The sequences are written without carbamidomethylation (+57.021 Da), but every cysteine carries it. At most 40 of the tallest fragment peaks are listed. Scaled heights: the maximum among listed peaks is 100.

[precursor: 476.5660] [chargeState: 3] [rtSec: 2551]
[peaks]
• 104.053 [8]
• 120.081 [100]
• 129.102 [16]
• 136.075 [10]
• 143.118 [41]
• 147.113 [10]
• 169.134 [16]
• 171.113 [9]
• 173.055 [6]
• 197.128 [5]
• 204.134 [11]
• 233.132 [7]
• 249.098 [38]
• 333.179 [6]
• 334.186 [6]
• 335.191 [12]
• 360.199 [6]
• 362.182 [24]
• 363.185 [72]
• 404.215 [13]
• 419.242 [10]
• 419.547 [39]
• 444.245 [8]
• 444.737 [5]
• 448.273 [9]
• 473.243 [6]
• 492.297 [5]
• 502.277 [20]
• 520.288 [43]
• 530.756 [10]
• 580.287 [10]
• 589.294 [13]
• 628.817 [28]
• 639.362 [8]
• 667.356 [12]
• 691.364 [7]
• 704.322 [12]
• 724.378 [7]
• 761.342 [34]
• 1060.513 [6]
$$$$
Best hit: RVYTFGN(+0.98)GQAEGK
P(correct): 99%
Alternatives: none
Modifications: deamidation on N7 | Formula: C62H94N18O21 | Precursor error: -5.5 ppm | Backbone bonds with an ion: 9 of 12 | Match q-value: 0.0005
Marked peaks: 120.081 = b_2-NH3 2+; 129.102 = y_1-H2O; 136.075 = Y immonium; 147.113 = y_1; 173.055 = internal GN(+0.98); 204.134 = y_2; 333.179 = y_3; 404.215 = y_4; 419.242 = b_3; 502.277 = b_4-H2O; 520.288 = b_4; 589.294 = y_6; 639.362 = a_5; 667.356 = b_5; 704.322 = y_7; 724.378 = b_6; 761.342 = y_8

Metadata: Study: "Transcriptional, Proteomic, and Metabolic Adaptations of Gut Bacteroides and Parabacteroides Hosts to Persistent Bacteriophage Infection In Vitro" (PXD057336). The peptides come from proteins digested with trypsin. MS2 spectra: HCD, acquired on Orbitrap Exploris 480.